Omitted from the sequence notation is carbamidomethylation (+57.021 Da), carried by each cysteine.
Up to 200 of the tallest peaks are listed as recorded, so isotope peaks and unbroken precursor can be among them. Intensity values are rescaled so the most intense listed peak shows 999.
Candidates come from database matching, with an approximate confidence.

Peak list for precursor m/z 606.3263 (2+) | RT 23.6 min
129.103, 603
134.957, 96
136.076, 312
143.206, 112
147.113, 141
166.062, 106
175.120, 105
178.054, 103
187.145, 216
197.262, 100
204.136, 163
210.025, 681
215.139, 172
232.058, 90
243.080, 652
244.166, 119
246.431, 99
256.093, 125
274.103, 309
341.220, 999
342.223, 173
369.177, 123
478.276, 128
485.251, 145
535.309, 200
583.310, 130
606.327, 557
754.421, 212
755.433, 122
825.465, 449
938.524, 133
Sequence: GDTLALYHPPK, probability 99%
PTMs: none
Calculated mass: 1210.6346 Da
Intensity explained: 62%
Cleavages seen: 7 of 10
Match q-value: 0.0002
Order not shown by the fragments: G1-T3, L6-Y7
Peak labels:
  129.103 y1-H2O
  136.076 Y immonium
  147.113 y1
  187.145 internal-TL-CO
  215.139 internal-TL
  244.166 y2
  256.093 b3-H2O
  274.103 b3
  341.220 y3
  342.223 y3 iso1
  369.177 b4-H2O
  478.276 y4
  485.251 internal-ALYH
  606.327 p^2+
  754.421 y6
  825.465 y7

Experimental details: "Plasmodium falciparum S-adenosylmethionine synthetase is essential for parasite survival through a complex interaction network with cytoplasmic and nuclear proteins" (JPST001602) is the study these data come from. The sample: organism: Plasmodium falciparum; strain: NF54; extract: streptavidin pull-down of biotinylated proteins; method: nanoLC-MS/MS Orbitrap Exploris 480 DDA positive mode. Digest: trypsin. Fragmentation | HCD.